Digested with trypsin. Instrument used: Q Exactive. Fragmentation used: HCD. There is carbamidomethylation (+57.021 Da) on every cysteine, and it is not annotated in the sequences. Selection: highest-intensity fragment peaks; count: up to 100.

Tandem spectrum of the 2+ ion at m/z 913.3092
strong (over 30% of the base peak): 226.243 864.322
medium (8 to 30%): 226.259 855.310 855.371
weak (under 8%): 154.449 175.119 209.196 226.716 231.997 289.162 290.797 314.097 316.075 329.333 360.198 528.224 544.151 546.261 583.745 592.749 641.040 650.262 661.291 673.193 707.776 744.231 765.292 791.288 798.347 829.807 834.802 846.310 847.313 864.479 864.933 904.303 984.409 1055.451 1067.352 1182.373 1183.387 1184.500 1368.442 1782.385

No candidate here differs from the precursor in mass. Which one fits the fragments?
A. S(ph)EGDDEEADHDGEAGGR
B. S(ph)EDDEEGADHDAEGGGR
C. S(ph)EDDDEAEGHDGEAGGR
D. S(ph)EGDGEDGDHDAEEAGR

(C)
How many b and y ions does each candidate match? 9 for A, 10 for B, 16 for C and 3 for D.

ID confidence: 0.99
Peak assignments: 864.32 -> parent-H3PO4²⁺, 855.37 -> y9, 546.26 -> y6, 984.41 -> y10, 661.29 -> y7, 765.29 -> y15²⁺, 707.78 -> y14²⁺, 1055.45 -> y11, 904.30 -> parent-H2O²⁺, 289.16 -> y3, 798.35 -> y8, 592.75 -> y12²⁺, 360.20 -> y4, 673.19 -> b6-H3PO4, 650.26 -> y13²⁺, 544.15 -> b5-H3PO4, 1184.50 -> y12, 744.23 -> b7-H3PO4, 829.81 -> y16²⁺, 1067.35 -> b10-H3PO4, 1368.44 -> b13-H3PO4, 314.10 -> b3-H3PO4, 528.22 -> y11²⁺, 1182.37 -> b11-H3PO4, 175.12 -> y1, 583.75 -> y12-H2O²⁺